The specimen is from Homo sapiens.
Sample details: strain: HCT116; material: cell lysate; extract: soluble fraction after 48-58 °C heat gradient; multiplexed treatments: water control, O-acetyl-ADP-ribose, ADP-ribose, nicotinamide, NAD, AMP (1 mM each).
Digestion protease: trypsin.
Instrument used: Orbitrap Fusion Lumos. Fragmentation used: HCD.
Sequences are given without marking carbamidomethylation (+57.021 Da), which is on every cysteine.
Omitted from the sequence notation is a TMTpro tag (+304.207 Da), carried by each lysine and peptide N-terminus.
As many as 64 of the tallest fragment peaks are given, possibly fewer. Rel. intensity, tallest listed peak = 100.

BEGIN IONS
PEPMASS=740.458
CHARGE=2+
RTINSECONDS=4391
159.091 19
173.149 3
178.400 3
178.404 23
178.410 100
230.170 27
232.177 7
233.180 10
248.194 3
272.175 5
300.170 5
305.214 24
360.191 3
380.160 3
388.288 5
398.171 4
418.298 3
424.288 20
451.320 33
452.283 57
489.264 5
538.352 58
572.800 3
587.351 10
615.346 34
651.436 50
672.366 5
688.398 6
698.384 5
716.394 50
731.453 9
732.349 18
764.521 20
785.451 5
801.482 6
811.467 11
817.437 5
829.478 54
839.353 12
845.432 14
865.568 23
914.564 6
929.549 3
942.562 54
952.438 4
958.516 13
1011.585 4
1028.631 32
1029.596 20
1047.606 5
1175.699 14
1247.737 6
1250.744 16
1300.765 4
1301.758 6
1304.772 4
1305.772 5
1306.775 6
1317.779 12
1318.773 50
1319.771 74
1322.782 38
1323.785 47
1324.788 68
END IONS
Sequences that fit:
* FYTLLSK: 99%
Modifications: only the fixed ones | Backbone bonds with an ion: 6 of 6 | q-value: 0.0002 | Observed mass: 1478.901 Da | Stretches of unproven order: none
Annotated peaks:
intact tag 305.214
a1 424.288
y1 451.320
b1 452.283
y2 538.352
a2 587.351
b2 615.346
y3 651.436
a3 688.398
b3-H2O 698.384
b3 716.394
precursor-H2O++ 731.453
y4 764.521
a4 801.482
b4-H2O 811.467
b4 829.478
y5 865.568
a5 914.564
b5 942.562
b6-H2O 1011.585
y6 1028.631
b6 1029.596